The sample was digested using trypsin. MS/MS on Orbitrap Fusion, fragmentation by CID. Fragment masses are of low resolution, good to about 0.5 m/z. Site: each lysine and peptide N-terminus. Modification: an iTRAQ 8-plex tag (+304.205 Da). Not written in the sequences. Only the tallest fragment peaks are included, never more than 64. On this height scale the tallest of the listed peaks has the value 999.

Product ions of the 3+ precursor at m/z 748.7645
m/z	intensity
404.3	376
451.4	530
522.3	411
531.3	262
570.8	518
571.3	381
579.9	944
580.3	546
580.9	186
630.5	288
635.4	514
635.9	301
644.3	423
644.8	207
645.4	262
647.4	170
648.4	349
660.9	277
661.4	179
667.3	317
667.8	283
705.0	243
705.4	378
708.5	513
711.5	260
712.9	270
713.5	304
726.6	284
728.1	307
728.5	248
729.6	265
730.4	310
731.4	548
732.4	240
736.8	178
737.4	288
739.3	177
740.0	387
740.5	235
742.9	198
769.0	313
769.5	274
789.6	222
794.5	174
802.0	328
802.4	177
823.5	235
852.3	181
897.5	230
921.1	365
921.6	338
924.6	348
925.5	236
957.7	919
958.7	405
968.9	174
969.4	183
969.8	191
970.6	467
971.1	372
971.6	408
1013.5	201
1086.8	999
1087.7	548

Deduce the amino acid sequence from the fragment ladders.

At charge 3+, a precursor m/z of 748.7645 gives a neutral mass of 2243.272 Da.

We read the y series from the C-terminus, starting from water plus a proton (19.018):
y1 451.4: +432.4 = K(+304.21)
y2 522.3: +70.9 = A
y3 708.5: +186.2 = W
y4 823.5: +115.0 = D
y5 924.6: +101.1 = T
From the final y ion to the whole peptide (MH+): 1319.7 = a stretch that the mass alone does not identify

b series, N-terminal residue first, counted from a proton (1.007):
b1 404.3: +403.3 = V with the terminal +304.21
b3 630.5: +226.2 = a gap that fits E + P, or L/I + L/I (order open)
b4 729.6: +99.1 = V
b6 957.7: +228.1 = a gap that fits D + L/I, or E + V, or M + P, or N + N (order open)
b7 1086.8: +129.1 = E

b 1086.8 plus y 924.6 differs from the neutral mass plus two protons by 233.9 = a stretch that the mass alone does not identify

Sequence with mass gaps: V[226.2]V[228.1]E[233.9]TDWAK.

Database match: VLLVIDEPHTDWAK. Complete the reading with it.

Gap 226.2 -> LL (226.168)
Gap 228.1 -> ID (228.111)
Gap 233.9 -> PH (234.112)
Calculated mass 2243.278 Da; observed 2243.272 Da.

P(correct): 0.99
Assignments: 404.3: b1; 451.4: y1; 522.3: y2; 531.3: y6++; 579.9: y7++; 630.5: b3; 644.3: y8++; 660.9: b9++; 708.5: y3; 711.5: b10++ or b4-H2O; 729.6: b4; 742.9: prec-H2O+++; 769.0: b11++; 823.5: y4; 897.5: b13++; 921.1: y13++; 924.6: y5; 925.5: y5 M+1; 957.7: b6; 958.7: b6 M+1; 1086.8: b7; 1087.7: b7 M+1